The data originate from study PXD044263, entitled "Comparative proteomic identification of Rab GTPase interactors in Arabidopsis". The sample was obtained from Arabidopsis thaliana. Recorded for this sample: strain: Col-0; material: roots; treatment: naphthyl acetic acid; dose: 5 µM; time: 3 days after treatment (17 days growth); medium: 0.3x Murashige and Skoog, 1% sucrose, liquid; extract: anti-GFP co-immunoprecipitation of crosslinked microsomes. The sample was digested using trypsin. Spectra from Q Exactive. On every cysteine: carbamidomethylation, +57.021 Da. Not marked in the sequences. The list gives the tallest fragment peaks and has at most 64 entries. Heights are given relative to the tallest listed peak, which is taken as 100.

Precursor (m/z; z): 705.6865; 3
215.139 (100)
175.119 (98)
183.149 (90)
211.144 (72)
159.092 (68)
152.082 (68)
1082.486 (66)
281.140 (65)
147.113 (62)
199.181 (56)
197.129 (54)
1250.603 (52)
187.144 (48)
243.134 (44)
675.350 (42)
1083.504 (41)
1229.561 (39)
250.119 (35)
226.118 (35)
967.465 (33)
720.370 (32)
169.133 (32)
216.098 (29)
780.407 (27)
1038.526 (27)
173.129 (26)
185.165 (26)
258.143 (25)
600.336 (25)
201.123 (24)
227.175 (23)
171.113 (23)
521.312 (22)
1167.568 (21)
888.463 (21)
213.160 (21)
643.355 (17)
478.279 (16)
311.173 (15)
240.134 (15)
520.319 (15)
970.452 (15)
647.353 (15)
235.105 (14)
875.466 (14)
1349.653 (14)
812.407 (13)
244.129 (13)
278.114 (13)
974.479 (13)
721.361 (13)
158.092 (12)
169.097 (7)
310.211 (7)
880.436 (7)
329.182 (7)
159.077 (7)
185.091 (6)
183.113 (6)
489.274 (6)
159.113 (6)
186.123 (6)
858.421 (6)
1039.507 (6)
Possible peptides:
1) LTNYPLVM[+15.9949]EYLDRETNK (secure)
Order not fixed by the main ion series: L1-T2, P5-M8, L11-D12, R13-N16
Peak assignments: {"147.113": "y1", "187.144": "a2", "197.129": "b2-H2O", "215.139": "b2", "244.129": "y2-NH3", "310.211": "internal PLV", "311.173": "b3-H2O", "329.182": "b3", "647.353": "y5", "780.407": "y13-CH4SO++", "812.407": "y13++", "858.421": "y7-NH3", "875.466": "y7", "1038.526": "y8", "1167.568": "y9", "1250.603": "y10-CH4SO"}